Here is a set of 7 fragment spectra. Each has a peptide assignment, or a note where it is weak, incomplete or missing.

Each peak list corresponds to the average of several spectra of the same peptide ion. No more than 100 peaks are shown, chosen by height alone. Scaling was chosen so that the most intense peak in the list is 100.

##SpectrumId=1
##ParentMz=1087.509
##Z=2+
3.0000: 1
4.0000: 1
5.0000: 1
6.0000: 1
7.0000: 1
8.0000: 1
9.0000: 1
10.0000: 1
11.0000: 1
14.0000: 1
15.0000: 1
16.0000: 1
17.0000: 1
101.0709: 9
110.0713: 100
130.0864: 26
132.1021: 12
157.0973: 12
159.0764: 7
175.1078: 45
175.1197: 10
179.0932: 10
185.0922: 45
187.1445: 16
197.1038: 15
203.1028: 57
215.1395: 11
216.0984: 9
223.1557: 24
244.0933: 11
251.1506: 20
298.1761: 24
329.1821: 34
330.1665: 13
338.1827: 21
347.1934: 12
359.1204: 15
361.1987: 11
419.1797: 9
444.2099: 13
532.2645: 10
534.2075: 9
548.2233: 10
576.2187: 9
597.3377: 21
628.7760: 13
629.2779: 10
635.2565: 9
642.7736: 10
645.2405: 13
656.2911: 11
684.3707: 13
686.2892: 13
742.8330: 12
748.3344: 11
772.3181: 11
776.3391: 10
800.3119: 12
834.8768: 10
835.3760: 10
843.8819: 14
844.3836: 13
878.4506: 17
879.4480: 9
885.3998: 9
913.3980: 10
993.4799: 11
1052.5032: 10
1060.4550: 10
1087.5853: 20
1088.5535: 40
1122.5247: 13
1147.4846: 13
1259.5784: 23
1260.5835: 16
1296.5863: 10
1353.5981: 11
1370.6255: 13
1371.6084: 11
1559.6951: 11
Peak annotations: 132.1021 y1 +L, 347.1934 y3 +QS, 597.3377 y5 +HI, 684.3707 y6 +S, 878.4506 y8 +GH, 993.4799 y9 +D, 1122.5247 y10 +E, 1259.5784 y11 +H, 203.1028 b2 +TT, 1052.5032 b10, 1296.5863 b12 +ED, 1353.5981 b13 +G, 329.1821 y3-18, 330.1665 y3-17, 1370.6255 y12-17, 185.0922 b2-18, 298.1761 b3-18, 656.2911 b7-18, 175.1078 a2, 187.1445 internal TL-28, 215.1395 internal TL, 216.0984 internal QS, 223.1557 internal HI-28, 244.0933 internal GEG, 251.1506 internal HI, 338.1827 internal SHI, 359.1204 internal N(+0.98)GEG, 419.1797 internal GHSH, 101.0709 immonium Q, 110.0713 immonium H, 879.4480 y8+i, 1260.5835 y11+i, 1371.6084 y12-17+i
First choice: TTLN(+0.98)GEGLQHEDGHSHIQSL
Certainty: almost certain
Modified residues: deamidation on N4
Calculated mass: 2173.0036 Da
Bonds covered: 10 of 19
Protein: Pyruvate dehydrogenase E1 component (aceE, P0AFG8)
Order not shown by the fragments: L3-Q9, H16-I17, Q18-S19

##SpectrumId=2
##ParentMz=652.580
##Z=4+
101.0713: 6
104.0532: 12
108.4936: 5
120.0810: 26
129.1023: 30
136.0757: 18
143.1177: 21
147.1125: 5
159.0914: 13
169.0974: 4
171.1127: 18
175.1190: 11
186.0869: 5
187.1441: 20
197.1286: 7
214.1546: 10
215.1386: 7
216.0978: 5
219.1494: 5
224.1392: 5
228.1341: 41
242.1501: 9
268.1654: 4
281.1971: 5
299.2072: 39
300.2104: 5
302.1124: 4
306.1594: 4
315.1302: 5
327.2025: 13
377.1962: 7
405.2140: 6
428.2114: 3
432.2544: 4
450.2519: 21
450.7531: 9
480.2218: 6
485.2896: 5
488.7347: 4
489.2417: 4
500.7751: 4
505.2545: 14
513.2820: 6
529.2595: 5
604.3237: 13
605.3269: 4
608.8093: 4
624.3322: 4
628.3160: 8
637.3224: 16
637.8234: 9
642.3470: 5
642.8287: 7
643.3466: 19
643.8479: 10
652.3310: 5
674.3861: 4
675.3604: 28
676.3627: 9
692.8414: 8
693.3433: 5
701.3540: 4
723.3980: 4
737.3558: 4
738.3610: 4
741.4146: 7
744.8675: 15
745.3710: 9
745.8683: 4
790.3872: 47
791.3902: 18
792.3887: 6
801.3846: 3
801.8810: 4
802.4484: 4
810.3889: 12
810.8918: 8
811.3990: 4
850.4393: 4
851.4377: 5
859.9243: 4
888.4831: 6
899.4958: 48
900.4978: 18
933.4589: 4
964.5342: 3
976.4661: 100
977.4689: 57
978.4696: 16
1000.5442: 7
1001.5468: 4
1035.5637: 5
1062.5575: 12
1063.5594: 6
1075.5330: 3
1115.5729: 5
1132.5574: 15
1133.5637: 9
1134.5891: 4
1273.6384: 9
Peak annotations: 175.1190 y1 +R, 432.2544 y3 +KE, 802.4484 y6 +EQL, 899.4958 y7 +P, 450.2519 y7(2+), 1000.5442 y8 +T, 500.7751 y8(2+), 1115.5729 y9 +D, 608.8093 y10(2+) +T, 1273.6384 y11 +G, 637.3224 y11(2+), 701.3540 y12(2+) +Q, 744.8675 y13(2+) +S, 810.3889 y14(2+) +M, 859.9243 y15(2+) +V, 933.4589 y16(2+) +F, 215.1386 b2 +TL, 628.3160 y11-18(2+), 692.8414 y12-17(2+), 801.3846 y14-18(2+), 801.8810 y14-17(2+), 197.1286 b2-18, 187.1441 a2, 101.0713 immonium Q, 104.0532 immonium M, 120.0810 immonium F, 450.7531 y7(2+)+i, 637.8234 y11(2+)+i, 693.3433 y12-17(2+)+i, 745.3710 y13(2+)+i, 745.8683 y13(2+)+2i, 810.8918 y14(2+)+i, 811.3990 y14(2+)+2i, 900.4978 y7+i, 1001.5468 y8+i
First choice: TLN(+0.98)AEIVFVMSQGTDTPEQLKER
Certainty: almost certain
Modified residues: deamidation on N3
Calculated mass: 2606.2898 Da
Bonds covered: 14 of 22
Protein: Phosphate acetyltransferase (pta, P0A9M8)
Order not shown by the fragments: T1-L2, N3-V7, E18-L20, K21-E22

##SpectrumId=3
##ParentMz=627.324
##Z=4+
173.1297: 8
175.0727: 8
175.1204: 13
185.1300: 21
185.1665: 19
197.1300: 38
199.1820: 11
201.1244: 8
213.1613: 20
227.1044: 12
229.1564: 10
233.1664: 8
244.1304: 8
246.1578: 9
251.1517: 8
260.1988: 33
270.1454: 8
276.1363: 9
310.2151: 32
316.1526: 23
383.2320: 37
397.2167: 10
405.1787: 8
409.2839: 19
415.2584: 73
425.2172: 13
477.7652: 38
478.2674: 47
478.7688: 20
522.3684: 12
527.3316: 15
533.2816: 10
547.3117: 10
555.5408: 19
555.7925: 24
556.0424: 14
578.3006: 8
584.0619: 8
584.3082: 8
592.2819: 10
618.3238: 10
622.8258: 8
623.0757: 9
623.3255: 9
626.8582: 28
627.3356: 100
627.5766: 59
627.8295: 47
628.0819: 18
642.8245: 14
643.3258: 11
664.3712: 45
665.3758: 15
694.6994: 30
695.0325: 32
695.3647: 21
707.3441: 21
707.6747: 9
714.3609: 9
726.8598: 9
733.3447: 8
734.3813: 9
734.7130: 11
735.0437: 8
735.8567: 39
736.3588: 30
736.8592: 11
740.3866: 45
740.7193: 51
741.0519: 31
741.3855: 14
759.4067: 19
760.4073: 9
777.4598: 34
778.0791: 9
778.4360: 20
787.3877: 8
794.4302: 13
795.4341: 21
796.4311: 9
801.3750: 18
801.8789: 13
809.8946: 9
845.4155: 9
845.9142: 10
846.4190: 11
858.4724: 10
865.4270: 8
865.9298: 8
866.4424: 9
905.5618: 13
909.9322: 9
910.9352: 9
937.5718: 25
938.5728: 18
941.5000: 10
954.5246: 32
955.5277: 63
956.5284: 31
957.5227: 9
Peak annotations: 260.1988 y2 +LK, 664.3712 y5 +FQE, 777.4598 y6 +I, 547.3117 y9(2+) +GMK, 694.6994 y18(3+), 740.3866 y19(3+) +H, 555.5408 y19(4+), 778.0791 y20(3+) +I, 175.0727 b2 +SS, 425.2172 b4 +IH, 578.3006 b11(2+), 642.8245 b12(2+) +E, 707.3441 b13(2+) +E, 735.8567 b14(2+) +G, 801.3750 b15(2+) +M, 865.4270 b16(2+) +K, 270.1454 b3-18, 397.2167 a4, 622.8258 p-18(4+), 623.0757 p-17(4+), 627.3356 p(4+), 405.1787 internal FQE, 555.7925 y19(4+)+i, 556.0424 y19(4+)+2i, 623.3255 p-17(4+)+i, 627.5766 p(4+)+i, 627.8295 p(4+)+2i, 628.0819 p(4+)+3i, 643.3258 b12(2+)+i, 665.3758 y5+i, 695.0325 y18(3+)+i, 695.3647 y18(3+)+2i, 736.3588 b14(2+)+i, 736.8592 b14(2+)+2i, 740.7193 y19(3+)+i, 741.0519 y19(3+)+2i, 741.3855 y19(3+)+3i, 801.8789 b15(2+)+i, 865.9298 b16(2+)+i, 866.4424 b16(2+)+2i
First choice: SSIHSYRGPGLEEGMKIFQELK
Certainty: almost certain
Modified residues: none
Calculated mass: 2505.2686 Da
Bonds covered: 11 of 21
Protein: 2-dehydro-3-deoxyphosphooctonate aldolase (kdsA, P0A715)
Order not shown by the fragments: S5-L11, F18-E20, L21-K22

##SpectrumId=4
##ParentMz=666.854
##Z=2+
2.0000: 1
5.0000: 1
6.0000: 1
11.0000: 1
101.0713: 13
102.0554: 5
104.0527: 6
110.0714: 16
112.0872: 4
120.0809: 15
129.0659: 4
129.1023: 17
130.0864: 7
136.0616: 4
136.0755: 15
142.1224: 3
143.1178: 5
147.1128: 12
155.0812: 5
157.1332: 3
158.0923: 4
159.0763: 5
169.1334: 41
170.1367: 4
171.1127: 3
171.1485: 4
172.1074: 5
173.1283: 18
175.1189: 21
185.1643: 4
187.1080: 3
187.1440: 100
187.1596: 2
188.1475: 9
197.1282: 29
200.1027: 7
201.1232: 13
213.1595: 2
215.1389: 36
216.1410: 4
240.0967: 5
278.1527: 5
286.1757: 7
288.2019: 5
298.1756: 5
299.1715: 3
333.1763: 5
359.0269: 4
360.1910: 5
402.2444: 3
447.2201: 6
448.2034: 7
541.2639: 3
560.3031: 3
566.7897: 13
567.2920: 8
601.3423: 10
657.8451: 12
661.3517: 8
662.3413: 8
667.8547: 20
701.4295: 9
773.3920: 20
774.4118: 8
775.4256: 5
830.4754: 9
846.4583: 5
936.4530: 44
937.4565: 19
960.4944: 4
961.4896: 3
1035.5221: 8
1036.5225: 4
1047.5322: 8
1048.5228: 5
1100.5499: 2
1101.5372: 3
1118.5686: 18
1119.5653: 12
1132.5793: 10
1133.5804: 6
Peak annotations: 147.1128 y1 +K, 333.1763 y3 +GE, 448.2034 y4 +N(+0.98), 662.3413 y6 +TI, 775.4256 y7 +I, 846.4583 y8 +A, 960.4944 y9 +N, 1047.5322 y10 +S, 1118.5686 y11 +A, 215.1389 b2 +TI, 286.1757 b3 +A, 129.1023 y1-18, 130.0864 y1-17, 1100.5499 y11-18, 1101.5372 y11-17, 197.1282 b2-18, 541.2639 b6-17, 187.1440 a2, 657.8451 p-18(2+), 299.1715 internal NAI, 102.0554 immonium E, 188.1475 a2+i, 216.1410 b2+i, 961.4896 y9+i, 1048.5228 y10+i, 1119.5653 y11+i
First choice: TIASNAITIN(+0.98)GEK
Certainty: highly likely
Alternative assignments: TIASN(+0.98)AITINGEK - less likely
The doubt is over which residue is modified.
Modified residues: deamidation on N10
Calculated mass: 1331.6933 Da
Bonds covered: 9 of 12
Protein: Tyrosine--tRNA ligase (tyrS, P0AGJ9)
Order not shown by the fragments: T1-I2, T8-I9, G11-E12

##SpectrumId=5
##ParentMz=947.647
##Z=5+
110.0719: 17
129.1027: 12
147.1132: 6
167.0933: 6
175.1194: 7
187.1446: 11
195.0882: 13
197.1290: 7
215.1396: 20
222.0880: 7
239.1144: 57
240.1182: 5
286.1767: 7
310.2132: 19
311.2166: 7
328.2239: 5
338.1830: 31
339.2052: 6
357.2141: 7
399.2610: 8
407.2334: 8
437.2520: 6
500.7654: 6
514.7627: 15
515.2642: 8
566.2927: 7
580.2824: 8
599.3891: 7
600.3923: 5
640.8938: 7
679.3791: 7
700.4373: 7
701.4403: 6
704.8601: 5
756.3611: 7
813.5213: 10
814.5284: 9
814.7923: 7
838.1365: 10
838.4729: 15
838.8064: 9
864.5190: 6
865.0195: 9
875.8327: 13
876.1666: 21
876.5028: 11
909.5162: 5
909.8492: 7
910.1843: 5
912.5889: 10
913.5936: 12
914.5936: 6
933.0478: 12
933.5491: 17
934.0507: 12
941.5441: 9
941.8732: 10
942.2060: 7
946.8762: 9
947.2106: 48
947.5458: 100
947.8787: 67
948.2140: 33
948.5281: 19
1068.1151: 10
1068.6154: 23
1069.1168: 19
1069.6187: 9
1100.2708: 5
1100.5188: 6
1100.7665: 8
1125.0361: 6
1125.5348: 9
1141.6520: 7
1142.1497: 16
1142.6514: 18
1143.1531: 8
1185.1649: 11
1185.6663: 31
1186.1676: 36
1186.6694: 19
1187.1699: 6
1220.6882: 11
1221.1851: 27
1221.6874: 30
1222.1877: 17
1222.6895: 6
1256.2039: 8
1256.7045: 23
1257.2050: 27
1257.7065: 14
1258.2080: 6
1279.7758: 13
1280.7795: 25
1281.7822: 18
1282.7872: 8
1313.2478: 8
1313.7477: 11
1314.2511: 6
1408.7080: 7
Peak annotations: 147.1132 y1 +K, 407.2334 y3 +LM(+15.99), 756.3611 y6 +SFD, 239.1144 b2 +TH, 338.1830 b3 +V, 437.2520 b4 +V, 566.2927 b5 +E, 679.3791 b6 +L, 514.7627 b9(2+) +PDH, 580.2824 b10(2+) +M, 129.1027 y1-18, 110.0719 immonium H, 240.1182 b2+i, 515.2642 b9(2+)+i
First choice: THVVELPDHMLDGLETGASVAHNGC(+57.02)C(+57.02)LTVTEINGNHVSFDLM(+15.99)K
Certainty: highly likely
Modified residues: carbamidomethylation on C25, carbamidomethylation on C26 and oxidation on M42
Calculated mass: 4733.1982 Da
Bonds covered: 10 of 42
Protein: Riboflavin synthase (ribC, P0AFU8)
Order not shown by the fragments: T1-H2, P7-H9, L11-V37, S38-D40, L41-M42

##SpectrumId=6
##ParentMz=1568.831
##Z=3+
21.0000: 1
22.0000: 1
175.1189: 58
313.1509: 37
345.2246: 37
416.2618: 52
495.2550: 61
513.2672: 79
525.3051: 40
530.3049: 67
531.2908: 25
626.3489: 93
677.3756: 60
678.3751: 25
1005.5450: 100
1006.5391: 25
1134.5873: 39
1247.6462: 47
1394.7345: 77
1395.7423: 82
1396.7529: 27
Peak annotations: 175.1189 y1 +R, 345.2246 y3 +GI, 416.2618 y4 +A, 530.3049 y5 +N, 677.3756 y6 +F, 1005.5450 y9 +TNL, 1134.5873 y10 +E, 1394.7345 y12 +FL, 513.2672 b6-18, 626.3489 b7-18, 313.1509 internal PTN, 525.3051 internal PTNVI, 678.3751 y6+i, 1006.5391 y9+i, 1395.7423 y12+i, 1396.7529 y12+2i
First choice: TGSLTALPIIETQAGDVSAFVPTNVISITDGQIFLETNLFNAGIR
Certainty: about even

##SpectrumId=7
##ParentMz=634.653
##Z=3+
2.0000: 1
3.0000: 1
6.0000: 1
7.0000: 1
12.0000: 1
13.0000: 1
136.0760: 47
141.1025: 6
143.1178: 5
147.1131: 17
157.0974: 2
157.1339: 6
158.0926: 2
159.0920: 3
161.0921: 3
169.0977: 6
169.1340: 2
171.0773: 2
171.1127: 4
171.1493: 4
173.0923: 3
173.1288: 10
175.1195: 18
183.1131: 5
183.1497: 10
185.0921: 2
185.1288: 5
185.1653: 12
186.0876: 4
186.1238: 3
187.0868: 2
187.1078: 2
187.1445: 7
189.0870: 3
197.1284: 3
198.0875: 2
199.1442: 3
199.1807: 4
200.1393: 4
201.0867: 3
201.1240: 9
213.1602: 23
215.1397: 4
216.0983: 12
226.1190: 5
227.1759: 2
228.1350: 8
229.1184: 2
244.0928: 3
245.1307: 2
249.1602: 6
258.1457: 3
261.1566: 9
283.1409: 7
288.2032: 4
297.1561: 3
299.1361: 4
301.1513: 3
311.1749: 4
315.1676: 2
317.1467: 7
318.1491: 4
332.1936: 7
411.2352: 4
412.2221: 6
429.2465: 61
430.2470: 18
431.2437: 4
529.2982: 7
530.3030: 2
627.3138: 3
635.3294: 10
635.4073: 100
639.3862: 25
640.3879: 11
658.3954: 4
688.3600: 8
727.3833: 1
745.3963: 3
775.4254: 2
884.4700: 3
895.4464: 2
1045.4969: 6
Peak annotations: 147.1131 y1 +K, 261.1566 y2 +N, 332.1936 y3 +A, 429.2465 y4 +P, 639.3862 y6 +PI, 189.0870 b2 +TS, 317.1467 b3 +Q, 529.2982 b5 +LV, 315.1676 y3-17, 411.2352 y4-18, 171.0773 b2-18, 299.1361 b3-18, 412.2221 b4-18, 161.0921 a2, 283.1409 internal PAN, 430.2470 y4+i, 431.2437 y4+2i, 530.3030 b5+i, 640.3879 y6+i
First choice: TSQLVSQIC(+57.02)N(+0.98)MPIPANK
Certainty: highly likely
Modified residues: carbamidomethylation on C9 and deamidation on N10
Calculated mass: 1900.9387 Da
Bonds covered: 8 of 16
Protein: 2-isopropylmalate synthase (leuA, P09151)
Order not shown by the fragments: T1-S2, L4-V5, S6-M11, P12-I13

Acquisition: Species sampled: Escherichia coli. Fragmentation was done with HCD.